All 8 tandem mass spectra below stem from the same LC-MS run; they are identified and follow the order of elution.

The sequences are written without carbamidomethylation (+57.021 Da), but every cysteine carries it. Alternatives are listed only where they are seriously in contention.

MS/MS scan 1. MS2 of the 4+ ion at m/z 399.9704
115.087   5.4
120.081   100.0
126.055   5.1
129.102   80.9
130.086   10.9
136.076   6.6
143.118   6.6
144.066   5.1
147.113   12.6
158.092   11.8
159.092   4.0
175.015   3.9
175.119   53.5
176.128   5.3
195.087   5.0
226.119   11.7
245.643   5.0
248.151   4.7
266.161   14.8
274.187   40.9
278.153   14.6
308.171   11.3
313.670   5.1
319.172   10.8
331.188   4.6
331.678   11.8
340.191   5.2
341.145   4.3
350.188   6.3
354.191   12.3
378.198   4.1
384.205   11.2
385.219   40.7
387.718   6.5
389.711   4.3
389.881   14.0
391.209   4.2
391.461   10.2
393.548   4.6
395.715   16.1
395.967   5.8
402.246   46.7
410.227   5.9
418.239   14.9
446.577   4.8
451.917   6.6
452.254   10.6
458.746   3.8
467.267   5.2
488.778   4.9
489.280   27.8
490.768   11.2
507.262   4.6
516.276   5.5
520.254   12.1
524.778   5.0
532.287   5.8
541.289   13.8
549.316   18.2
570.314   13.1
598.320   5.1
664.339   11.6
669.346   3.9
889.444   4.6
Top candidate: HKLSNKPQDFQVR [near certain, 98%]
Calculated monoisotopic mass: 1595.8532 Da | Bond coverage: 7 of 12 | Residues the ladder does not order: H1-K2, L3-K6, P7-Q8
Identified fragments:
115.087   5.4 n/a
120.081   100.0 Imm-F
126.055   5.1 n/a
129.102   80.9 n/a
130.086   10.9 n/a
136.076   6.6 n/a
143.118   6.6 n/a
144.066   5.1 n/a
147.113   12.6 n/a
158.092   11.8 y1-NH3
159.092   4.0 n/a
175.015   3.9 n/a
175.119   53.5 y1
176.128   5.3 n/a
195.087   5.0 n/a
226.119   11.7 int. PQ
245.643   5.0 n/a
248.151   4.7 b2-H2O
266.161   14.8 b2
274.187   40.9 y2
278.153   14.6 n/a
308.171   11.3 n/a
313.670   5.1 n/a
319.172   10.8 n/a
331.188   4.6 n/a
331.678   11.8 n/a
340.191   5.2 n/a
341.145   4.3 int. PQD
350.188   6.3 b9^3
354.191   12.3 n/a
378.198   4.1 n/a
384.205   11.2 n/a
385.219   40.7 y3-NH3
387.718   6.5 n/a
389.711   4.3 n/a
389.881   14.0 n/a
391.209   4.2 n/a
391.461   10.2 n/a
393.548   4.6 n/a
395.715   16.1 prec-NH3^4
395.967   5.8 prec-NH3^4 M+1
402.246   46.7 y3
410.227   5.9 n/a
418.239   14.9 n/a
446.577   4.8 n/a
451.917   6.6 n/a
452.254   10.6 n/a
458.746   3.8 b8-NH3^2
467.267   5.2 b8^2
488.778   4.9 n/a
489.280   27.8 n/a
490.768   11.2 n/a
507.262   4.6 n/a
516.276   5.5 b9-NH3^2
520.254   12.1 n/a
524.778   5.0 b9^2
532.287   5.8 y4-NH3
541.289   13.8 n/a
549.316   18.2 y4
570.314   13.1 n/a
598.320   5.1 b10^2
664.339   11.6 y5
669.346   3.9 n/a
889.444   4.6 y7

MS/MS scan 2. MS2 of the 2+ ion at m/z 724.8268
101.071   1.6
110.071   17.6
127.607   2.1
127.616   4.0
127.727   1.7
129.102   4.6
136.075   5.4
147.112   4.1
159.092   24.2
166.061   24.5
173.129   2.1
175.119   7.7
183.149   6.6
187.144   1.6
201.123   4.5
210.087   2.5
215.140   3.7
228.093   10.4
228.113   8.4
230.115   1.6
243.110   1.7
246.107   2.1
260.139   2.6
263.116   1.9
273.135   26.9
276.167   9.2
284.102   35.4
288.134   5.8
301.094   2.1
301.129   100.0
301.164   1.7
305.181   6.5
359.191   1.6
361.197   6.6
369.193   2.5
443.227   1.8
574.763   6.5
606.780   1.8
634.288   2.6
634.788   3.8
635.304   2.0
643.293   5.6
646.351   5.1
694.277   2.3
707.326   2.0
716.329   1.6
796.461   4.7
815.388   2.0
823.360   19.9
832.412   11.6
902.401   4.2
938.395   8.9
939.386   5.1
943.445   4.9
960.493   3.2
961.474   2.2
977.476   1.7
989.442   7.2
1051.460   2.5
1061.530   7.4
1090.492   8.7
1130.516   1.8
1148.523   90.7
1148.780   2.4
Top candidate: YHPLDGMTEETR [near certain, 99%]
Calculated monoisotopic mass: 1447.6402 Da | Bond coverage: 8 of 11 | Residues the ladder does not order: G6-M7, T8-E10
Identified fragments:
101.071   1.6 n/a
110.071   17.6 Imm-H
127.607   2.1 n/a
127.616   4.0 n/a
127.727   1.7 n/a
129.102   4.6 n/a
136.075   5.4 Imm-Y
147.112   4.1 n/a
159.092   24.2 n/a
166.061   24.5 n/a
173.129   2.1 n/a
175.119   7.7 y1
183.149   6.6 n/a
187.144   1.6 n/a
201.123   4.5 n/a
210.087   2.5 n/a
215.140   3.7 n/a
228.093   10.4 n/a
228.113   8.4 n/a
230.115   1.6 n/a
243.110   1.7 n/a
246.107   2.1 n/a
260.139   2.6 n/a
263.116   1.9 n/a
273.135   26.9 a2
276.167   9.2 y2
284.102   35.4 n/a
288.134   5.8 n/a
301.094   2.1 n/a
301.129   100.0 b2
301.164   1.7 n/a
305.181   6.5 n/a
359.191   1.6 n/a
361.197   6.6 n/a
369.193   2.5 n/a
443.227   1.8 n/a
574.763   6.5 y10^2
606.780   1.8 n/a
634.288   2.6 y11-H2O^2
634.788   3.8 y11-NH3^2
635.304   2.0 y5
643.293   5.6 y11^2
646.351   5.1 n/a
694.277   2.3 n/a
707.326   2.0 n/a
716.329   1.6 n/a
796.461   4.7 n/a
815.388   2.0 n/a
823.360   19.9 y7
832.412   11.6 n/a
902.401   4.2 n/a
938.395   8.9 y8
939.386   5.1 n/a
943.445   4.9 n/a
960.493   3.2 n/a
961.474   2.2 n/a
977.476   1.7 n/a
989.442   7.2 n/a
1051.460   2.5 y9
1061.530   7.4 n/a
1090.492   8.7 n/a
1130.516   1.8 y10-H2O
1148.523   90.7 y10
1148.780   2.4 n/a

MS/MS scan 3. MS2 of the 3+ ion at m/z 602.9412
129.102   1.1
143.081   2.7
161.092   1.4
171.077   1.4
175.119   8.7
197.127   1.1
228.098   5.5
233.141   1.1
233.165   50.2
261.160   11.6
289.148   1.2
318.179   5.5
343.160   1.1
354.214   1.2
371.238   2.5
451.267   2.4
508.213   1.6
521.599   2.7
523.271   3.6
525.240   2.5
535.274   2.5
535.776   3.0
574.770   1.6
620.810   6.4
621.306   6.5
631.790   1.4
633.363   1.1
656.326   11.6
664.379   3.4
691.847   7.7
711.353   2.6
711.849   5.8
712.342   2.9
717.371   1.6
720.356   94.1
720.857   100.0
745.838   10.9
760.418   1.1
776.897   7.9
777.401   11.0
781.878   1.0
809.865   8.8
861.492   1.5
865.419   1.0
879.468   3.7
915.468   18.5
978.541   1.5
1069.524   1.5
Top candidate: STGAPMNPADEEEFRR [very likely, 90%]
Calculated monoisotopic mass: 1805.8003 Da | Bond coverage: 6 of 15 | Residues the ladder does not order: S1-T2, G3-A4, P5-M6, P8-D10, E11-R15
Identified fragments:
129.102   1.1 n/a
143.081   2.7 n/a
161.092   1.4 a2
171.077   1.4 b2-H2O
175.119   8.7 y1
197.127   1.1 n/a
228.098   5.5 b3-H2O
233.141   1.1 n/a
233.165   50.2 n/a
261.160   11.6 n/a
289.148   1.2 n/a
318.179   5.5 n/a
343.160   1.1 n/a
354.214   1.2 n/a
371.238   2.5 n/a
451.267   2.4 n/a
508.213   1.6 n/a
521.599   2.7 n/a
523.271   3.6 n/a
525.240   2.5 n/a
535.274   2.5 n/a
535.776   3.0 n/a
574.770   1.6 y9^2
620.810   6.4 n/a
621.306   6.5 n/a
631.790   1.4 y10^2
633.363   1.1 n/a
656.326   11.6 n/a
664.379   3.4 n/a
691.847   7.7 n/a
711.353   2.6 n/a
711.849   5.8 n/a
712.342   2.9 n/a
717.371   1.6 n/a
720.356   94.1 n/a
720.857   100.0 n/a
745.838   10.9 y12^2
760.418   1.1 n/a
776.897   7.9 n/a
777.401   11.0 n/a
781.878   1.0 n/a
809.865   8.8 y14^2
861.492   1.5 n/a
865.419   1.0 y6
879.468   3.7 n/a
915.468   18.5 n/a
978.541   1.5 n/a
1069.524   1.5 n/a

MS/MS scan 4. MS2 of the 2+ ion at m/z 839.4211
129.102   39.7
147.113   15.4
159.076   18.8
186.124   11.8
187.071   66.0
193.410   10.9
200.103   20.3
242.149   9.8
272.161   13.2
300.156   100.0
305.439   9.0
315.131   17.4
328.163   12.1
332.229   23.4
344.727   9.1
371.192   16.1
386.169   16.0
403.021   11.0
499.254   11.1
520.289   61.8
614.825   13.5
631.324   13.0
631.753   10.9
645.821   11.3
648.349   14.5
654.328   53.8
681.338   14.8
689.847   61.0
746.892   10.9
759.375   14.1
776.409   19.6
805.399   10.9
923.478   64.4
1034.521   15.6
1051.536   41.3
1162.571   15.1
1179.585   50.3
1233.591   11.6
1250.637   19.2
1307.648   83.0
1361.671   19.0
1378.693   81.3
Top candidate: DAIAGAQQFQQGMGKK [near certain, 99%]
Calculated monoisotopic mass: 1676.8304 Da | Bond coverage: 12 of 15 | Residues the ladder does not order: D1-A2, G12-M13, G14-K15
Identified fragments:
129.102   39.7 y1-H2O
147.113   15.4 y1
159.076   18.8 a2
186.124   11.8 int. GK
187.071   66.0 b2
193.410   10.9 n/a
200.103   20.3 int. AQ
242.149   9.8 int. IAG
272.161   13.2 a3
300.156   100.0 b3
305.439   9.0 n/a
315.131   17.4 n/a
328.163   12.1 int. AQQ
332.229   23.4 y3
344.727   9.1 n/a
371.192   16.1 b4
386.169   16.0 n/a
403.021   11.0 n/a
499.254   11.1 b6
520.289   61.8 y5
614.825   13.5 n/a
631.324   13.0 y6-NH3
631.753   10.9 n/a
645.821   11.3 y12-NH3^2
648.349   14.5 y6
654.328   53.8 y12^2
681.338   14.8 y13-NH3^2
689.847   61.0 y13^2
746.892   10.9 n/a
759.375   14.1 y7-NH3
776.409   19.6 y7
805.399   10.9 n/a
923.478   64.4 y8
1034.521   15.6 y9-NH3
1051.536   41.3 y9
1162.571   15.1 y10-NH3
1179.585   50.3 y10
1233.591   11.6 y11-NH3
1250.637   19.2 y11
1307.648   83.0 y12
1361.671   19.0 y13-NH3
1378.693   81.3 y13

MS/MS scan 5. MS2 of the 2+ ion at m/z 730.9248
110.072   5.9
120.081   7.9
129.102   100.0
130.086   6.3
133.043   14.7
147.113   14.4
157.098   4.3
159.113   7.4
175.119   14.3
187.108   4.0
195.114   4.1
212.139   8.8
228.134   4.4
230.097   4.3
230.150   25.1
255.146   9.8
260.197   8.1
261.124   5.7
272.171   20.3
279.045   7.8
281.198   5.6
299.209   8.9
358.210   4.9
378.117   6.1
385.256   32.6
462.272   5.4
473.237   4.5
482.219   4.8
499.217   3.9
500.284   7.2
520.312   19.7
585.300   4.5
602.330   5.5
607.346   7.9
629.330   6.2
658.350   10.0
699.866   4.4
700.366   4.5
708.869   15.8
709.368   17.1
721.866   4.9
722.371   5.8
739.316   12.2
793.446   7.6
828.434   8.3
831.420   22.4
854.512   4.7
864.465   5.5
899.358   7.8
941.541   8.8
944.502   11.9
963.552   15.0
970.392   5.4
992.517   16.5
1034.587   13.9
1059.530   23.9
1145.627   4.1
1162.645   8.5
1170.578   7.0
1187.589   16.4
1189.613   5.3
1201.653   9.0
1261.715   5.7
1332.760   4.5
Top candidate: KAVQAGLSVSPYIK [near certain, 99%]
Calculated monoisotopic mass: 1459.8399 Da | Bond coverage: 10 of 13 | Residues the ladder does not order: G6-L7, S8-V9, P11-Y12
Identified fragments:
110.072   5.9 n/a
120.081   7.9 n/a
129.102   100.0 y1-H2O
130.086   6.3 y1-NH3
133.043   14.7 n/a
147.113   14.4 y1
157.098   4.3 n/a
159.113   7.4 n/a
175.119   14.3 n/a
187.108   4.0 n/a
195.114   4.1 n/a
212.139   8.8 n/a
228.134   4.4 n/a
230.097   4.3 n/a
230.150   25.1 n/a
255.146   9.8 n/a
260.197   8.1 y2
261.124   5.7 n/a
272.171   20.3 n/a
279.045   7.8 n/a
281.198   5.6 b3-H2O
299.209   8.9 b3
358.210   4.9 n/a
378.117   6.1 n/a
385.256   32.6 n/a
462.272   5.4 b10-H2O^2
473.237   4.5 n/a
482.219   4.8 n/a
499.217   3.9 n/a
500.284   7.2 n/a
520.312   19.7 y4
585.300   4.5 n/a
602.330   5.5 n/a
607.346   7.9 y5
629.330   6.2 n/a
658.350   10.0 n/a
699.866   4.4 n/a
700.366   4.5 n/a
708.869   15.8 n/a
709.368   17.1 n/a
721.866   4.9 n/a
722.371   5.8 n/a
739.316   12.2 n/a
793.446   7.6 y7
828.434   8.3 n/a
831.420   22.4 n/a
854.512   4.7 b9
864.465   5.5 n/a
899.358   7.8 n/a
941.541   8.8 b10
944.502   11.9 n/a
963.552   15.0 y9
970.392   5.4 n/a
992.517   16.5 n/a
1034.587   13.9 y10
1059.530   23.9 n/a
1145.627   4.1 y11-NH3
1162.645   8.5 y11
1170.578   7.0 n/a
1187.589   16.4 n/a
1189.613   5.3 n/a
1201.653   9.0 b12
1261.715   5.7 y12
1332.760   4.5 y13

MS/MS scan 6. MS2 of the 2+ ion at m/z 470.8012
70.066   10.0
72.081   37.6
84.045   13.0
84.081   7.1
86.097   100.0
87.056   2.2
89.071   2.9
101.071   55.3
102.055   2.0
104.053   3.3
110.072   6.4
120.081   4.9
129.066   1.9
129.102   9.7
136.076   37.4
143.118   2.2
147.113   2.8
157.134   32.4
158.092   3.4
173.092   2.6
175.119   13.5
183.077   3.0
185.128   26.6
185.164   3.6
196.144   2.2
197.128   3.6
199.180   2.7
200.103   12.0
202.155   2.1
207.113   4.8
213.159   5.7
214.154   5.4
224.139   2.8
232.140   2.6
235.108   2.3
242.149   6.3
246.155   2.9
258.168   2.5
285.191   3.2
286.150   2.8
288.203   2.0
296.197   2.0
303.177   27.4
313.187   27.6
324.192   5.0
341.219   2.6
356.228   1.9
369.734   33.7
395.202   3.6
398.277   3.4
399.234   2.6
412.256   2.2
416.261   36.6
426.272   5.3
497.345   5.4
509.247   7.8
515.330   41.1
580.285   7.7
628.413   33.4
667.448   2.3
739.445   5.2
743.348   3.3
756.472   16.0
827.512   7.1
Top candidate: LAQLVLGAR [near certain, 99%]
Calculated monoisotopic mass: 939.5866 Da | Bond coverage: 8 of 8 | Residues the ladder does not order: none
Identified fragments:
70.066   10.0 n/a
72.081   37.6 Imm-V
84.045   13.0 Imm-Q-NH3
84.081   7.1 n/a
86.097   100.0 Imm-L/I
87.056   2.2 n/a
89.071   2.9 n/a
101.071   55.3 Imm-Q
102.055   2.0 n/a
104.053   3.3 n/a
110.072   6.4 n/a
120.081   4.9 n/a
129.066   1.9 int. GA
129.102   9.7 n/a
136.076   37.4 n/a
143.118   2.2 n/a
147.113   2.8 n/a
157.134   32.4 a2
158.092   3.4 y1-NH3
173.092   2.6 n/a
175.119   13.5 y1
183.077   3.0 n/a
185.128   26.6 b2
185.164   3.6 int. LV-CO
196.144   2.2 n/a
197.128   3.6 n/a
199.180   2.7 n/a
200.103   12.0 int. AQ
202.155   2.1 n/a
207.113   4.8 n/a
213.159   5.7 int. LV
214.154   5.4 int. QL-CO
224.139   2.8 n/a
232.140   2.6 n/a
235.108   2.3 n/a
242.149   6.3 int. QL
246.155   2.9 y2
258.168   2.5 y5^2
285.191   3.2 a3
286.150   2.8 y3-NH3
288.203   2.0 n/a
296.197   2.0 n/a
303.177   27.4 y3
313.187   27.6 b3
324.192   5.0 n/a
341.219   2.6 int. QLV
356.228   1.9 n/a
369.734   33.7 n/a
395.202   3.6 n/a
398.277   3.4 a4
399.234   2.6 y4-NH3
412.256   2.2 int. AQLV
416.261   36.6 y4
426.272   5.3 b4
497.345   5.4 n/a
509.247   7.8 n/a
515.330   41.1 y5
580.285   7.7 n/a
628.413   33.4 y6
667.448   2.3 n/a
739.445   5.2 y7-NH3
743.348   3.3 n/a
756.472   16.0 y7
827.512   7.1 y8

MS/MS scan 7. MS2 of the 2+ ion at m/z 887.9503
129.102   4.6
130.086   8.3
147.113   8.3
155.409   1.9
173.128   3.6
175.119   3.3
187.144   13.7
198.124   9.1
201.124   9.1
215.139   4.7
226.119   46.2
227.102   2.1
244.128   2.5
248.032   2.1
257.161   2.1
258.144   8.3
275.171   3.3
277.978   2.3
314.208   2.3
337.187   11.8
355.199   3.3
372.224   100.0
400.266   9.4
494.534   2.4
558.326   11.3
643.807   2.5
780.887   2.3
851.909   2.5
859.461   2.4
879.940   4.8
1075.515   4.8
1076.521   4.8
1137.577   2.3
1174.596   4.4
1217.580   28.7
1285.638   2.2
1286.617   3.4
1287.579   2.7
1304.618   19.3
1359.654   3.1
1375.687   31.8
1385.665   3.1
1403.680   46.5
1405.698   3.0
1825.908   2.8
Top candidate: TITSLWRDEDSVPQK [very likely, 90%]
Calculated monoisotopic mass: 1773.8897 Da | Bond coverage: 6 of 14 | Residues the ladder does not order: T1-I2, T3-D10
Identified fragments:
129.102   4.6 y1-H2O
130.086   8.3 y1-NH3
147.113   8.3 y1
155.409   1.9 n/a
173.128   3.6 int. SL-CO
175.119   3.3 n/a
187.144   13.7 a2
198.124   9.1 int. PQ-CO
201.124   9.1 int. SL
215.139   4.7 b2
226.119   46.2 int. PQ
227.102   2.1 n/a
244.128   2.5 n/a
248.032   2.1 n/a
257.161   2.1 y2-H2O
258.144   8.3 y2-NH3
275.171   3.3 y2
277.978   2.3 n/a
314.208   2.3 n/a
337.187   11.8 n/a
355.199   3.3 y3-NH3
372.224   100.0 y3
400.266   9.4 n/a
494.534   2.4 n/a
558.326   11.3 y5
643.807   2.5 b11-H2O^2
780.887   2.3 y13^2
851.909   2.5 n/a
859.461   2.4 n/a
879.940   4.8 n/a
1075.515   4.8 n/a
1076.521   4.8 n/a
1137.577   2.3 n/a
1174.596   4.4 n/a
1217.580   28.7 b10
1285.638   2.2 n/a
1286.617   3.4 n/a
1287.579   2.7 b11-NH3
1304.618   19.3 b11
1359.654   3.1 n/a
1375.687   31.8 a12
1385.665   3.1 b12-H2O
1403.680   46.5 b12
1405.698   3.0 n/a
1825.908   2.8 n/a

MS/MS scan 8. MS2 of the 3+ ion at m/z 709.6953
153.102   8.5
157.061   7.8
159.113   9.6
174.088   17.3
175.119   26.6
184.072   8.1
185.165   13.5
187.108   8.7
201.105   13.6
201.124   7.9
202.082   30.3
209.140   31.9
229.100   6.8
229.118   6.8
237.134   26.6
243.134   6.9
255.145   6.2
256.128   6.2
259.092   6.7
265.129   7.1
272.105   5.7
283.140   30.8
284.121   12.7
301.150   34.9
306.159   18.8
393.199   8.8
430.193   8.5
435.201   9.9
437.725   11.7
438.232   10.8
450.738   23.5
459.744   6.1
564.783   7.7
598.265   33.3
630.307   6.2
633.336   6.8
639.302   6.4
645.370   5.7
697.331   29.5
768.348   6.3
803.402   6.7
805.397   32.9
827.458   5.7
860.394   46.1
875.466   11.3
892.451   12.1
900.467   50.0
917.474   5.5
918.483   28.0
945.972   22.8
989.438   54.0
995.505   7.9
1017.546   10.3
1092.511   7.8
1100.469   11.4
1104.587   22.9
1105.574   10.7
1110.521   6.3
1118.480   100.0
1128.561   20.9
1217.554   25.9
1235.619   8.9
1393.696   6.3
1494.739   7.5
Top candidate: HVGPEITSAMSVICNEVKR [near certain, 99%]
Calculated monoisotopic mass: 2126.0612 Da | Bond coverage: 11 of 18 | Residues the ladder does not order: G3-I6, S8-A9, N15-K18
Identified fragments:
153.102   8.5 n/a
157.061   7.8 n/a
159.113   9.6 n/a
174.088   17.3 n/a
175.119   26.6 y1
184.072   8.1 n/a
185.165   13.5 n/a
187.108   8.7 n/a
201.105   13.6 n/a
201.124   7.9 n/a
202.082   30.3 n/a
209.140   31.9 a2
229.100   6.8 n/a
229.118   6.8 n/a
237.134   26.6 b2
243.134   6.9 n/a
255.145   6.2 n/a
256.128   6.2 n/a
259.092   6.7 n/a
265.129   7.1 n/a
272.105   5.7 n/a
283.140   30.8 n/a
284.121   12.7 int. GPE
301.150   34.9 n/a
306.159   18.8 n/a
393.199   8.8 n/a
430.193   8.5 n/a
435.201   9.9 n/a
437.725   11.7 b9-H2O^2
438.232   10.8 n/a
450.738   23.5 y7-H2O^2
459.744   6.1 y7^2
564.783   7.7 n/a
598.265   33.3 n/a
630.307   6.2 n/a
633.336   6.8 b6
639.302   6.4 n/a
645.370   5.7 y5
697.331   29.5 n/a
768.348   6.3 n/a
803.402   6.7 b8-H2O
805.397   32.9 y6
827.458   5.7 n/a
860.394   46.1 n/a
875.466   11.3 n/a
892.451   12.1 b9
900.467   50.0 y7-H2O
917.474   5.5 n/a
918.483   28.0 y7
945.972   22.8 y17^2
989.438   54.0 n/a
995.505   7.9 y18^2
1017.546   10.3 y8
1092.511   7.8 b11-H2O
1100.469   11.4 n/a
1104.587   22.9 y9
1105.574   10.7 n/a
1110.521   6.3 b11
1118.480   100.0 n/a
1128.561   20.9 n/a
1217.554   25.9 n/a
1235.619   8.9 y10
1393.696   6.3 y12
1494.739   7.5 y13
Probable co-eluting peptide: NSVEEYVYEMR [z=2] - b2 202.08, b3 301.15, y2 306.16, b4 430.19, y3 435.20, y4 598.27, y5 697.33, y6 860.39, y7 989.44, y8 1118.48, y9 1217.55

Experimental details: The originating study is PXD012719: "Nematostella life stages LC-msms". Sample organism: Nematostella vectensis. Protease for the digest: trypsin. The fragmentation method was HCD, and the measurements were made on Q Exactive.